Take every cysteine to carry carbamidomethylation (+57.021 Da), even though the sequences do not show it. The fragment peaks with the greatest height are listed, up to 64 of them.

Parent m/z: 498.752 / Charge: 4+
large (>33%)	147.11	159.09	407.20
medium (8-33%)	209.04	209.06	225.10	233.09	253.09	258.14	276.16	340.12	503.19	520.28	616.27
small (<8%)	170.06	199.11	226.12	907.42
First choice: YSHDIIDKISNWIMEK (highly likely, 90%)
Modifications: none; Theoretical neutral mass: 1990.9822 Da; Cleavages seen: 7 of 15; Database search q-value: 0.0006; Order taken from the database: Y1-D4, I6-I9, S10-W12
Interpreted peaks:
147.11: y1+
276.16: y2+
407.20: y3+
520.28: y4+
907.42: y7+
503.19: b4+
616.27: b5+
258.14: y2-H2O+
233.09: b2-H2O+
225.10: int. SH
253.09: int. HD
159.09: imm W

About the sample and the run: The biological source of the sample is Hemiscolopendra marginata. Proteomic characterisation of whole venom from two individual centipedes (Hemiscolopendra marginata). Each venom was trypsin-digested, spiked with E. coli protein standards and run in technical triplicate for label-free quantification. Experimental condition: material: whole venom; treatment: spiked with E. coli protein standards. Protease: trypsin. The mass spectrometer used for acquisition was Q Exactive.